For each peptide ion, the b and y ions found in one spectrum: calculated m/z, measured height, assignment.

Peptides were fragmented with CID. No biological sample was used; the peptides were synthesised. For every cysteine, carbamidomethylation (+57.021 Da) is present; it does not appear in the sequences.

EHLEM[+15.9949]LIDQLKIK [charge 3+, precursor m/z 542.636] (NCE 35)
372.734	91	y6²⁺
623.857	363	y10²⁺
680.399	999	y11²⁺
740.397	182	b12²⁺
744.461	545	y6
769.355	182	b6

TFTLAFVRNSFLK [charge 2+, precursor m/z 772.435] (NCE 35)
249.123	30	b2
260.197	40	y2
350.171	40	b3
382.724	20	y6²⁺
407.265	40	y3
463.255	10	b4
494.297	50	y4
505.793	30	y8²⁺
525.790	20	b9²⁺
534.292	20	b5
541.311	50	y9²⁺
569.306	30	b10²⁺
597.853	100	y10²⁺
608.340	60	y5
642.840	20	b11²⁺
648.377	260	y11²⁺
681.361	40	b6
699.382	40	b12²⁺
721.911	70	y12²⁺
764.441	999	y6
780.429	10	b7
863.510	130	y7
936.530	90	b8
1010.578	270	y8
1050.573	50	b9
1081.615	240	y9
1137.605	80	b10
1194.699	50	y10
1284.674	240	b11
1295.747	70	y11
1397.758	250	b12

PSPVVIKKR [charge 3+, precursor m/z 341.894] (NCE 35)
175.119	40	y1
185.092	90	b2
272.700	30	y4²⁺
303.214	50	y2
322.234	40	y5²⁺
371.769	30	y6²⁺
381.213	30	b4
420.295	999	y7²⁺
425.281	20	b8²⁺
431.309	70	y3
463.811	559	y8²⁺
480.282	30	b5
544.393	40	y4
643.461	60	y5

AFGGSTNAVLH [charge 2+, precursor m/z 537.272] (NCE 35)
156.077	20	y1
219.113	200	b2
269.161	40	y2
276.134	50	b3
333.156	40	b4
368.229	60	y3
420.188	50	b5
428.220	100	y9²⁺
439.266	50	y4
501.754	140	y10²⁺
521.235	30	b6
553.309	80	y5
635.278	20	b7
654.357	150	y6
706.315	40	b8
741.389	110	y7
798.410	130	y8
805.384	20	b9
855.432	999	y9
918.468	40	b10

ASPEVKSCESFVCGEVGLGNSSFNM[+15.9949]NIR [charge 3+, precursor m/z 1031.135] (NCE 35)
385.172	21	b4
402.246	52	y3
484.240	83	b5
549.281	94	y4
549.753	21	y9²⁺
578.264	42	y10²⁺
611.774	31	b11²⁺
612.335	31	b6
634.806	62	y11²⁺
661.308	21	b12²⁺
663.324	468	y5
699.367	31	b7
712.851	187	y13²⁺
741.324	83	b13²⁺
769.834	31	b14²⁺
777.372	52	y14²⁺
805.883	114	y15²⁺
810.393	271	y6
834.356	218	b15²⁺
859.398	21	b8
883.890	385	b16²⁺
885.898	344	y16²⁺
897.425	500	y7
912.401	167	b17²⁺
935.433	187	y17²⁺
968.943	323	b18²⁺
984.457	427	y8
988.440	239	b9
997.453	208	b19²⁺
1008.967	167	y18²⁺
1054.475	83	b20²⁺
1075.472	73	b10
1098.500	614	y9
1117.004	52	y20²⁺
1141.507	94	b22²⁺
1155.521	999	y10
1197.020	21	y21²⁺
1215.041	114	b23²⁺
1222.541	94	b11
1240.536	83	y22²⁺
1268.605	167	y11
1272.062	52	b24²⁺
1304.583	156	y23²⁺
1321.609	323	b12
1325.627	760	y12
1345.580	135	b25²⁺
1354.117	94	y24²⁺
1402.602	52	b26²⁺
1418.639	21	y25²⁺
1424.695	125	y13
1459.144	302	b27²⁺
1467.165	31	y26²⁺
1481.640	104	b13
1510.681	10	y27²⁺
1538.661	21	b14
1553.738	21	y14
1610.759	42	y15
1667.704	94	b15
1766.772	156	b16
1770.790	52	y16
1823.794	31	b17
1936.878	21	b18

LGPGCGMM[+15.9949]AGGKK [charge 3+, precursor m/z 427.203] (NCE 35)
171.113	118	b2
304.165	15	y6²⁺
389.251	147	y4
398.196	29	y8²⁺
460.288	29	y5
478.212	29	y9²⁺
506.722	44	y10²⁺
555.249	999	y11²⁺
583.759	382	y12²⁺

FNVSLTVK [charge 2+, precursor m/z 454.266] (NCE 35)
147.113	30	y1
246.181	40	y2
262.119	639	b2
347.229	100	y3
361.187	200	b3
448.219	20	b4
460.313	120	y4
547.345	669	y5
561.303	10	b5
646.413	999	y6
760.456	140	y7
761.419	60	b7

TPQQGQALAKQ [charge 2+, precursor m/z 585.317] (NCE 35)
199.108	30	b2
275.171	696	y2
327.166	61	b3
346.208	515	y3
422.238	91	y8²⁺
455.225	212	b4
459.293	394	y4
486.267	424	y9²⁺
512.246	303	b5
530.330	333	y5
534.793	969	y10²⁺
640.305	121	b6
658.388	121	y6
711.342	212	b7
715.410	575	y7
824.426	454	b8
843.468	303	y8
895.463	999	b9
971.527	121	y9
1023.558	848	b10

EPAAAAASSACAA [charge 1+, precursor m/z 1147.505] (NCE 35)
440.214	20	b5
479.192	10	y5
511.251	20	b6
566.224	60	y6
582.288	160	b7
637.261	120	y7
669.320	110	b8
708.298	70	y8
756.352	80	b9
779.335	70	y9
827.389	320	b10
850.372	60	y10
987.420	470	b11
1058.457	999	b12